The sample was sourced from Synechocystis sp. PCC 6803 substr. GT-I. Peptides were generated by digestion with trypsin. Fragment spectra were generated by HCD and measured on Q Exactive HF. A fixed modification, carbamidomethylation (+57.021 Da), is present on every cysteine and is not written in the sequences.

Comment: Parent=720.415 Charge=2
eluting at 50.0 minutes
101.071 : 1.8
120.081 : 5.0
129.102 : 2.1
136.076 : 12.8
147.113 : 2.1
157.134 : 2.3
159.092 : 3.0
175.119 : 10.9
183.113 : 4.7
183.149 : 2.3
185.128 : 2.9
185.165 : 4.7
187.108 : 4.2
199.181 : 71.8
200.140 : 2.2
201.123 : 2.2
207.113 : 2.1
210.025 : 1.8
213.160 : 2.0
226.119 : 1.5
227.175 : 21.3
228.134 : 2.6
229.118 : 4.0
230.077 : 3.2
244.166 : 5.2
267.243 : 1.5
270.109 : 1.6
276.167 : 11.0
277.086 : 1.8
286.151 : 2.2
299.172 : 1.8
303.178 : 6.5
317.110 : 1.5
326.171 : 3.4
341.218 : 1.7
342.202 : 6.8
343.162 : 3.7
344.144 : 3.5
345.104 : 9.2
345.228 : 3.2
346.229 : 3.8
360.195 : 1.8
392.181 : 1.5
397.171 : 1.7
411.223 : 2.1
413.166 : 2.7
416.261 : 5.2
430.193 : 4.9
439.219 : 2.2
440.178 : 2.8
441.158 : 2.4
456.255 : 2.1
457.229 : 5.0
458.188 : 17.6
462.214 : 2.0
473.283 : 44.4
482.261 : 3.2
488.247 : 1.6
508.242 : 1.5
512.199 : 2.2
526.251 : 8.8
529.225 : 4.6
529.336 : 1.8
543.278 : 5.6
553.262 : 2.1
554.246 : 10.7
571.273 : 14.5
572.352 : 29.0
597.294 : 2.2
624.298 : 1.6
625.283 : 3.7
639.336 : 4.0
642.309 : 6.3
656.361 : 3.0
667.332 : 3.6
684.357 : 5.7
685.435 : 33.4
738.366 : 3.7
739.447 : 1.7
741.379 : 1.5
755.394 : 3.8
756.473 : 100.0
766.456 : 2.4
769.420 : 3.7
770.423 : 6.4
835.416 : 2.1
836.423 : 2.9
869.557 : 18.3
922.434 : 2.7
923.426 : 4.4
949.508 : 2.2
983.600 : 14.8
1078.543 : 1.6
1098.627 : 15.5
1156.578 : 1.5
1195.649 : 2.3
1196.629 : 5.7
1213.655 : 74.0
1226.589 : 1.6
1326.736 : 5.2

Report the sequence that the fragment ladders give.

Precursor neutral mass is 1438.815 Da (m/z 720.415, charge state 2+).

y ladder (C-terminus first), start = water + proton (19.018):
y1 175.119: +156.101 = R
y2 303.178: +128.059 = Q
y3 416.261: +113.083 = L/I
y4 473.283: +57.022 = G
y5 572.352: +99.069 = V
y6 685.435: +113.083 = L/I
y7 756.473: +71.038 = A
y8 869.557: +113.084 = L/I
y9 983.600: +114.043 = N
y10 1098.627: +115.027 = D
y11 1213.655: +115.028 = D
y12 1326.736: +113.081 = L/I
From the last y ion to the whole peptide (MH+): 113.09 = L/I

Beginning at a proton (1.007), read the b ions from the N-terminus:
b2 227.175: +226.168 = perhaps L/I + L/I
b3 342.202: +115.027 = D
b4 457.229: +115.027 = D
b5 571.273: +114.044 = N
b6 684.357: +113.084 = L/I
b7 755.394: +71.037 = A

IIDDNIALVGLQR matches; calculated mass 1438.814 Da. Caveat: nothing in these steps tells L from I.

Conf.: 99%
Peak annotations:
- 756.47: y7
- 1213.66: y11
- 199.18: a2
- 473.28: y4
- 685.44: y6
- 572.35: y5
- 227.18: b2
- 869.56: y8
- 458.19: internal IDDN
- 1098.63: y10
- 983.60: y9
- 571.27: b5
- 175.12: y1
- 554.25: b5-NH3
- 345.10: internal DDN
- 342.20: b3
- 303.18: y2
- 684.36: b6
- 1196.63: y11-NH3
- 543.28: a5
- 416.26: y3
- 1326.74: y12
- 457.23: b4
- 185.17: internal LV-CO
- 229.12: internal ID
- 755.39: b7
- 738.37: b7-NH3
- 343.16: internal DNI
- 667.33: b6-NH3
- 344.14: internal IDD
- 230.08: internal DN
- 656.36: a6
- 185.13: internal IA
- 228.13: internal NI
- 157.13: internal IA-CO
- 1195.65: y11-H2O
- 201.12: internal ID-CO
- 200.14: internal NI-CO
- 439.22: b4-H2O
- 286.15: y2-NH3
- 456.26: y4-NH3
- 553.26: b5-H2O
- 213.16: internal LV
- 299.17: internal NIA
- 101.07: imm(Q)
- 341.22: internal ALVG
- 739.45: y7-NH3